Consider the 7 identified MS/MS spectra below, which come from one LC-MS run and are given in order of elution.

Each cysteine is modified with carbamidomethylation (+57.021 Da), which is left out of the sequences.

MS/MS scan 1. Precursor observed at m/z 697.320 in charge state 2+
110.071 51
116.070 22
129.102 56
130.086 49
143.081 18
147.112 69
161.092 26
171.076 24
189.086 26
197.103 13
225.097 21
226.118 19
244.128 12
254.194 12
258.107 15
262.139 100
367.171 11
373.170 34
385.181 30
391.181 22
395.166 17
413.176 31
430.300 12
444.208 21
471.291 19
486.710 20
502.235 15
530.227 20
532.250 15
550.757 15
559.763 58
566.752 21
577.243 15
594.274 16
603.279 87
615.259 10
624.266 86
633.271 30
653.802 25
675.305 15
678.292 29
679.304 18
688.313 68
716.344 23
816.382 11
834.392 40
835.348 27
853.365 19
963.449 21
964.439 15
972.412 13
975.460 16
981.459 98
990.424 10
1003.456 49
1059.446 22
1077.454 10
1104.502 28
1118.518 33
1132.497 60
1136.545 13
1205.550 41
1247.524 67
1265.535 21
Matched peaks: 147.112 [y1] | 262.139 [y2] | 391.181 [y3] | 577.243 [y5] | 678.292 [y6] | 834.392 [y7] | 981.459 [y8] | 1118.518 [y9] | 559.763 [y9(2+)] | 1205.550 [y10] | 603.279 [y10(2+)] | 653.802 [y11(2+)] | 189.086 [b2] | 413.176 [b4] | 716.344 [b6] | 1003.456 [b9] | 502.235 [b9(2+)] | 1132.497 [b10] | 566.752 [b10(2+)] | 1247.524 [b11] | 624.266 [b11(2+)] | 129.102 [y1-H2O] | 130.086 [y1-NH3] | 244.128 [y2-H2O] | 373.170 [y3-H2O] | 816.382 [y7-H2O] | 963.449 [y8-H2O] | 964.439 [y8-NH3] | 550.757 [y9-H2O(2+)] | 594.274 [y10-H2O(2+)] | 171.076 [b2-H2O] | 258.107 [b3-H2O] | 395.166 [b4-H2O] | 615.259 [b11-H2O(2+)] | 161.092 [a2] | 385.181 [a4] | 975.460 [a9] | 1104.502 [a10] | 688.313 [precursor-H2O(2+)] | 197.103 [int SH-CO] | 225.097 [int SH] | 110.071 [H immonium]
Candidate: STSHFRTGEEDK
Estimated probability: 99%
Modifications: none
Molecular formula: C57H88N18O23
Cleavages seen: 10 of 11
Organism: Homo sapiens

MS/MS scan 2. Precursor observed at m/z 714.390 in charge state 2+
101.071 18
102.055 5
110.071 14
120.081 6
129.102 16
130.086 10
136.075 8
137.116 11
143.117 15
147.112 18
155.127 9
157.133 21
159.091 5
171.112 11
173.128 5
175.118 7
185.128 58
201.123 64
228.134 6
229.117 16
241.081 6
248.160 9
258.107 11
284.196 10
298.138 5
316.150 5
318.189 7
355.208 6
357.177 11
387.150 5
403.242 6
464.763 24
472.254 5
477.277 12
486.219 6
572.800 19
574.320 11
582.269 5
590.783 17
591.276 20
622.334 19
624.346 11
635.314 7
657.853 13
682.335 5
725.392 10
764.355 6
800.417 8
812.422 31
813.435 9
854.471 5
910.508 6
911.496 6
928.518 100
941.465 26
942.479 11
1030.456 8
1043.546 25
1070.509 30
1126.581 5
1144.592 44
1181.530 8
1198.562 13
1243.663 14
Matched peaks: 147.112 [y1] | 248.160 [y2] | 574.320 [y6] | 928.518 [y9] | 464.763 [y9(2+)] | 1043.546 [y10] | 1144.592 [y11] | 572.800 [y11(2+)] | 1243.663 [y12] | 622.334 [y12(2+)] | 657.853 [y13(2+)] | 185.128 [b2] | 284.196 [b3] | 854.471 [b8] | 129.102 [y1-H2O] | 130.086 [y1-NH3] | 910.508 [y9-H2O] | 911.496 [y9-NH3] | 1126.581 [y11-H2O] | 157.133 [a2] | 143.117 [int AV-CO] | 171.112 [int AV] | 173.128 [int VT-CO] | 201.123 [int VT] | 298.138 [int VTD-H2O] | 316.150 [int VTD] | 355.208 [int PTR]
Candidate: LAVTDPTRPGATTK
Estimated probability: 90%
Modifications: none
Molecular formula: C61H106N18O21
Cleavages seen: 8 of 13
Organism: Homo sapiens

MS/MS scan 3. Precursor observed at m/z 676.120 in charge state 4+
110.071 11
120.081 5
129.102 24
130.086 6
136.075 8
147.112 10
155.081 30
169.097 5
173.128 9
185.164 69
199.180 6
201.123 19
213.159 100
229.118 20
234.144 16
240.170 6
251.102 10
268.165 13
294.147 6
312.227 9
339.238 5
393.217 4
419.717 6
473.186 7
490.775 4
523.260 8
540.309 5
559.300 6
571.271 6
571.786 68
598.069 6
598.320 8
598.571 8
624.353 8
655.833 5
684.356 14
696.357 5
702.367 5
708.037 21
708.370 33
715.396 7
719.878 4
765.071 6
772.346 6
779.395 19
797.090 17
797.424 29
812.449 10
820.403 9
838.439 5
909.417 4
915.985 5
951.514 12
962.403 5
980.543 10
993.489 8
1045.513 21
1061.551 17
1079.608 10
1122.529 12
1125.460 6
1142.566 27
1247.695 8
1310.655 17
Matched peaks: 147.112 [y1] | 234.144 [y2] | 820.403 [y7] | 1045.513 [y9] | 523.260 [y9(2+)] | 1142.566 [y10] | 571.786 [y10(2+)] | 1310.655 [y12] | 655.833 [y12(2+)] | 719.878 [y13(2+)] | 915.985 [y17(2+)] | 1061.551 [y20(2+)] | 708.037 [y20(3+)] | 797.090 [y23(3+)] | 598.069 [y23(4+)] | 213.159 [b2] | 312.227 [b3] | 129.102 [y1-H2O] | 130.086 [y1-NH3] | 185.164 [a2] | 155.081 [int PG] | 169.097 [int PA] | 201.123 [int VE-CO] | 229.118 [int VE] | 268.165 [int PGI] | 339.238 [int IKP] | 559.300 [int PGIPGH] | 571.271 [int PGHHAA] | 110.071 [H immonium] | 598.320 [y23(4+) 13C] | 598.571 [y23(4+) 13C2] | 708.370 [y20(3+) 13C] | 797.424 [y23(3+) 13C]
Candidate: VLVPGIPGHHAAIKPAPPQTEQVESK picked at isotope +1
Estimated probability: 90%
Modifications: none
Molecular formula: C122H198N34O35
Cleavages seen: 11 of 25
Organism: Homo sapiens

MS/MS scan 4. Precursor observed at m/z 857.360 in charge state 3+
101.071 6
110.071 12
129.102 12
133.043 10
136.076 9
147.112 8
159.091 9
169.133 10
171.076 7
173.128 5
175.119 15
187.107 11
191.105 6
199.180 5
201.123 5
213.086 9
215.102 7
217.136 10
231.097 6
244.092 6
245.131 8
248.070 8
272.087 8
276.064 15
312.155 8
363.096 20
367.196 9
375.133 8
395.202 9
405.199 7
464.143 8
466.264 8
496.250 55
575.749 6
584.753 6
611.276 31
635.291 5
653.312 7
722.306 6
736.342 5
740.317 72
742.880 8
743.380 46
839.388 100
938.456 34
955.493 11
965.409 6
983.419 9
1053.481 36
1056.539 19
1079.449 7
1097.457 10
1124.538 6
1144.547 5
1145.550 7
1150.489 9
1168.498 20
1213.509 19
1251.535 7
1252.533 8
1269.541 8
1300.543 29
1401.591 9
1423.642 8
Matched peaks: 175.119 [y1] | 395.202 [y3] | 496.250 [y4] | 611.276 [y5] | 740.317 [y6] | 839.388 [y7] | 938.456 [y8] | 1053.481 [y9] | 1213.509 [y10] | 1300.543 [y11] | 1401.591 [y12] | 231.097 [b2] | 983.419 [b8] | 1097.457 [b9] | 1168.498 [b10] | 584.753 [b10(2+)] | 1269.541 [b11] | 722.306 [y6-H2O] | 213.086 [b2-H2O] | 312.155 [b3-H2O] | 635.291 [b5-H2O] | 736.342 [b6-H2O] | 965.409 [b8-H2O] | 1079.449 [b9-H2O] | 1150.489 [b10-H2O] | 575.749 [b10-H2O(2+)] | 1251.535 [b11-H2O] | 173.128 [int TV-CO] | 187.107 [int DV-CO] | 201.123 [int TV] | 215.102 [int DV] | 248.070 [int SC] | 276.064 [int CD] | 363.096 [int SCD] | 375.133 [int CDV] | 464.143 [int TSCD] | 110.071 [H immonium] | 133.043 [C(cam) immonium] | 136.076 [Y immonium] | 159.091 [W immonium] | 1252.533 [b11-H2O 13C]
Candidate: ETVWHTNDNATSCDVVEDTGYR picked at isotope +1
Estimated probability: 90%
Modifications: only the fixed ones
Molecular formula: C106H157N31O42S
Cleavages seen: 14 of 21
Organism: Homo sapiens

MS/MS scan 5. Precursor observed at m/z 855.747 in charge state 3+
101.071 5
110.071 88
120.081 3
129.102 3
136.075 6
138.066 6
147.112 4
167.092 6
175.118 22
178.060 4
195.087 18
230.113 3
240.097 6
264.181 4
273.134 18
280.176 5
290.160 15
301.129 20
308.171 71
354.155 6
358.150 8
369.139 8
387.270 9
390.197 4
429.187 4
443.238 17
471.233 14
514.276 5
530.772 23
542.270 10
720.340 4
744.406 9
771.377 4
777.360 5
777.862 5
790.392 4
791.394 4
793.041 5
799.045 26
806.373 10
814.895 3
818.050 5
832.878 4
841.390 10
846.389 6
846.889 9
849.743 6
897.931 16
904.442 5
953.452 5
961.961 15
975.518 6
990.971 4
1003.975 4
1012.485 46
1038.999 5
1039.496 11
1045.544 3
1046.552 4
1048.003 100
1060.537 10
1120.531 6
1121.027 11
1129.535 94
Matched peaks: 175.118 [y1] | 387.270 [y3] | 744.406 [y6] | 904.442 [y7] | 1060.537 [y8] | 530.772 [y8(2+)] | 720.340 [y11(2+)] | 777.360 [y12(2+)] | 841.390 [y13(2+)] | 897.931 [y14(2+)] | 961.961 [y15(2+)] | 1012.485 [y16(2+)] | 1048.003 [y17(2+)] | 1129.535 [y18(2+)] | 799.045 [y19(3+)] | 818.050 [y20(3+)] | 308.171 [b3] | 471.233 [b4] | 542.270 [b5] | 771.377 [b7] | 832.878 [y13-NH3(2+)] | 953.452 [y15-NH3(2+)] | 1003.975 [y16-NH3(2+)] | 1038.999 [y17-H2O(2+)] | 1039.496 [y17-NH3(2+)] | 1120.531 [y18-H2O(2+)] | 1121.027 [y18-NH3(2+)] | 290.160 [b3-H2O] | 280.176 [a3] | 443.238 [a4] | 514.276 [a5] | 849.743 [precursor-H2O(3+)] | 167.092 [int GH-CO] | 195.087 [int GH] | 230.113 [int TQ] | 273.134 [int HY-CO] | 301.129 [int HY] | 358.150 [int GHY] | 429.187 [int GHYA] | 101.071 [Q immonium] | 110.071 [H immonium] | 136.075 [Y immonium] | 777.862 [y12(2+) 13C]
Candidate: LGHYATQLQNTYDRCPMELVR
Estimated probability: 99%
Modifications: only the fixed ones
Molecular formula: C110H173N33O34S2
Cleavages seen: 15 of 20
Organism: Homo sapiens

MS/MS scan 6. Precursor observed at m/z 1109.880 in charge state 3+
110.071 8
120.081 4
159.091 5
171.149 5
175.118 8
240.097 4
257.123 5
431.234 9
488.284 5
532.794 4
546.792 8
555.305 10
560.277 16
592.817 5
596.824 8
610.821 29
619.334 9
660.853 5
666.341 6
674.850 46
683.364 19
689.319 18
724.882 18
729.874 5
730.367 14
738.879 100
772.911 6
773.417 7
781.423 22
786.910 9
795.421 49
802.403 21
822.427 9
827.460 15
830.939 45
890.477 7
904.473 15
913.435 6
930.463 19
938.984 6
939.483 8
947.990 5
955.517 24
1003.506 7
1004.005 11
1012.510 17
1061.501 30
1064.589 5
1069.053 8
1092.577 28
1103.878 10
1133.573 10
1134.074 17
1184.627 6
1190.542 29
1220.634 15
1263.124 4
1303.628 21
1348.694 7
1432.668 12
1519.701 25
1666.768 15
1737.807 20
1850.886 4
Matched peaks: 175.118 [y1] | 431.234 [y3] | 560.277 [y4] | 689.319 [y5] | 802.403 [y6] | 930.463 [y7] | 1061.501 [y8] | 1190.542 [y9] | 1303.628 [y10] | 1432.668 [y11] | 1519.701 [y12] | 1666.768 [y13] | 1737.807 [y14] | 1850.886 [y15] | 827.460 [b7] | 955.517 [b8] | 1092.577 [b9] | 546.792 [b9(2+)] | 1220.634 [b10] | 610.821 [b10(2+)] | 1348.694 [b11] | 674.850 [b11(2+)] | 738.879 [b12(2+)] | 795.421 [b13(2+)] | 830.939 [b14(2+)] | 904.473 [b15(2+)] | 947.990 [b16(2+)] | 1012.510 [b17(2+)] | 1069.053 [b18(2+)] | 1133.573 [b19(2+)] | 1263.124 [b21(2+)] | 913.435 [y7-NH3] | 666.341 [b11-NH3(2+)] | 729.874 [b12-H2O(2+)] | 730.367 [b12-NH3(2+)] | 786.910 [b13-NH3(2+)] | 822.427 [b14-NH3(2+)] | 938.984 [b16-H2O(2+)] | 939.483 [b16-NH3(2+)] | 1003.506 [b17-H2O(2+)] | 1004.005 [b17-NH3(2+)] | 171.149 [a2] | 1064.589 [a9] | 1103.878 [precursor-NH3(3+)] | 257.123 [int QQ] | 110.071 [H immonium] | 120.081 [F immonium] | 1134.074 [b19(2+) 13C]
Candidate: VVTLREEQHQQQIAFSELEMQLEEQQR picked at isotope +1
Estimated probability: 90%
Modifications: none
Molecular formula: C141H228N42O49S
Cleavages seen: 19 of 26
Organism: Homo sapiens

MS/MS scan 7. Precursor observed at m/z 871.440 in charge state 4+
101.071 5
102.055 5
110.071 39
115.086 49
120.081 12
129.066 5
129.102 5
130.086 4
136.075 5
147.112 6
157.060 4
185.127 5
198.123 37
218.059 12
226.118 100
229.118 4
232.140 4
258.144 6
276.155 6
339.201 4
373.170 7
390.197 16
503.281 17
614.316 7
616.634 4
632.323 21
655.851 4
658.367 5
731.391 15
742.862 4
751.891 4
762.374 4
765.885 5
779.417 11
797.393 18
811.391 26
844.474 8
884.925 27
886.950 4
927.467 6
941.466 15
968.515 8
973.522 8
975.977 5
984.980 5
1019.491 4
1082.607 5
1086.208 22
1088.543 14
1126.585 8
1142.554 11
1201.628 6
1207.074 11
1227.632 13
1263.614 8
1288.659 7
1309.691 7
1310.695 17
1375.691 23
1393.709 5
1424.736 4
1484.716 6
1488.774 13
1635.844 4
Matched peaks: 147.112 [y1] | 276.155 [y2] | 390.197 [y3] | 503.281 [y4] | 632.323 [y5] | 731.391 [y6] | 844.474 [y7] | 973.522 [y8] | 1088.543 [y9] | 1201.628 [y10] | 1288.659 [y11] | 1375.691 [y12] | 1488.774 [y13] | 1635.844 [y14] | 886.950 [y15(2+)] | 1086.208 [y27(3+)] | 226.118 [b2] | 129.102 [y1-H2O] | 130.086 [y1-NH3] | 258.144 [y2-H2O] | 373.170 [y3-NH3] | 614.316 [y5-H2O] | 198.123 [a2] | 229.118 [int LD] | 339.201 [int PQL] | 658.367 [int PQLYR] | 101.071 [Q immonium] | 102.055 [E immonium] | 110.071 [H immonium] | 120.081 [F immonium] | 136.075 [Y immonium]
Candidate: PQPQLYRPIEETPCHFISSLDELVELNEK picked at isotope +1
Estimated probability: 90%
Modifications: only the fixed ones
Molecular formula: C155H241N39O50S
Cleavages seen: 16 of 28
Organism: Homo sapiens

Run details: The sample under study is from Homo sapiens. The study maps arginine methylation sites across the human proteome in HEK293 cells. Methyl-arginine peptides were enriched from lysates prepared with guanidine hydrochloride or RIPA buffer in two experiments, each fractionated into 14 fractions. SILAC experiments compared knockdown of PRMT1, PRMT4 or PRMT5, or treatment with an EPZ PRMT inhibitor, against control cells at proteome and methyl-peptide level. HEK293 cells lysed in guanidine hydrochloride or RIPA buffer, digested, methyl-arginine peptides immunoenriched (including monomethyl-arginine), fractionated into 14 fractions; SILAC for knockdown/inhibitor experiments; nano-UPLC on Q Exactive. Conditions of this sample: strain: HEK293; material: cells; extract: total proteome; method: SILAC labelling; fraction: 07. Proteins were digested with trypsin. Tandem mass spectra were obtained by HCD.